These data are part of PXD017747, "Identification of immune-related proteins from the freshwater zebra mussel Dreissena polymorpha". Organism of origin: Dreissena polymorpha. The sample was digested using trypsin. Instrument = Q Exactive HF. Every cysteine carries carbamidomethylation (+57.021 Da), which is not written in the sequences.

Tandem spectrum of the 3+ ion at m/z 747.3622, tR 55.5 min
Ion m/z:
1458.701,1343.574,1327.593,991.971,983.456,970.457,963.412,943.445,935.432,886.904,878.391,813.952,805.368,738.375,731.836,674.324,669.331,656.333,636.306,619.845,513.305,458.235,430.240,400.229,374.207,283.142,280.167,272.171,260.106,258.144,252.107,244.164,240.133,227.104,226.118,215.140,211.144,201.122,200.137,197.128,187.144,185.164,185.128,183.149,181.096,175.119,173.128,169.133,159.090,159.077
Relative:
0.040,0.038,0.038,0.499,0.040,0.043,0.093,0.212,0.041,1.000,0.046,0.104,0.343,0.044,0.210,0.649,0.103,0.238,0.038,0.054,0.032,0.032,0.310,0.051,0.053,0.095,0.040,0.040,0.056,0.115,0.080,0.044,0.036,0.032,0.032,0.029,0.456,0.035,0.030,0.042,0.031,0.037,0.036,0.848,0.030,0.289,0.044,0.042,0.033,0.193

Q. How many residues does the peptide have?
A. Number of residues: 20.

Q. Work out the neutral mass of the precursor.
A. The expression (m/z − 1.00728) × 3 evaluates to 2239.065 Da.

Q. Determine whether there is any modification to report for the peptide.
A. No reportable modification.

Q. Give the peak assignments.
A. {"175.119": "y1 +R", "430.240": "y4 +GPT", "656.333": "y6 +PE", "674.324": "y12(2+)", "731.836": "y13(2+) +D", "805.368": "y14(2+) +F", "886.904": "y15(2+) +Y", "943.445": "y16(2+) +I", "991.971": "y17(2+) +P", "159.077": "b2 +TG", "258.144": "b3 +V", "878.391": "y15-NH3(2+)", "983.456": "y17-NH3(2+)", "240.133": "b3-H2O", "169.133": "int VP-CO", "183.149": "int PI-CO", "197.128": "int VP", "211.144": "int PI", "227.104": "int PE", "374.207": "int PIY", "636.306": "int PIYFD"}

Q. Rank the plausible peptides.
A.
* TGVPIYFDSNGNYRPEGPTR (confidence 99%)

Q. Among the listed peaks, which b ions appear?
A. b2 and b3.

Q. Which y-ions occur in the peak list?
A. y1, y4, y6, y12, y13, y14, y15, y16 and y17.

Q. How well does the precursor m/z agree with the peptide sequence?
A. Error in ppm: -0.5 (calculated m/z 747.3625).